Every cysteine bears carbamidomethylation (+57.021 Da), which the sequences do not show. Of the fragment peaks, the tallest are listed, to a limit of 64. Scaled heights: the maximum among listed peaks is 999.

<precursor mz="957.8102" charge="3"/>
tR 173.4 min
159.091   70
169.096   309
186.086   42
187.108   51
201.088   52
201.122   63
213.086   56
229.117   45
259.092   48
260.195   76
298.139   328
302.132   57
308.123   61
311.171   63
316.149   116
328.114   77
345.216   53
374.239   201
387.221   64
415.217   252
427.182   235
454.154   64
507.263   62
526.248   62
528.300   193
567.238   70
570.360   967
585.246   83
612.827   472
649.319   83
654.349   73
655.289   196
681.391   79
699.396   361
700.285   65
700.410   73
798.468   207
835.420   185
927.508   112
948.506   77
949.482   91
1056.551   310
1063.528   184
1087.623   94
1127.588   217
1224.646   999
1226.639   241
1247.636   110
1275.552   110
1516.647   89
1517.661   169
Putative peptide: LSDVLSGYIDPDDGSLPAEEVEPVNLK - secure, 99%
Monoisotopic mass: 2870.4073 Da
Cleavages seen: 16 of 26
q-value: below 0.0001
Neutral mass: 2870.409 Da
Assignments:
| m/z | ion |
|---|---|
| 260.20 | y2 |
| 374.24 | y3 |
| 570.36 | y5 |
| 699.40 | y6 |
| 798.47 | y7 |
| 927.51 | y8 |
| 1056.55 | y9 |
| 1127.59 | y10 |
| 1224.65 | y11 |
| 612.83 | y11^2 |
| 201.12 | b2 |
| 316.15 | b3 |
| 415.22 | b4 |
| 528.30 | b5 |
| 835.42 | b8 |
| 948.51 | b9 |
| 1063.53 | b10 |
| 681.39 | y6-18 |
| 298.14 | b3-18 |
| 654.35 | b7-18 |
| 387.22 | a4 |
| 169.10 | PA internal |
| 201.09 | AE internal |
| 213.09 | DP internal |
| 229.12 | ID internal |
| 259.09 | EE internal |
| 302.13 | SDV internal |
| 308.12 | SGY internal |
| 311.17 | PVN internal |
| 328.11 | DPD internal |
| 427.18 | PAEE internal |
| 526.25 | PAEEV internal |
| 585.25 | PDDGSL internal |
| 655.29 | PAEEVE internal |

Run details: Sample from Pseudomonas aeruginosa PAO1. Recorded for this sample: material: cells; medium: M9 minimal medium; time: 16 h (mid-log phase). Protease for the digest: trypsin. The instrument used was Q Exactive.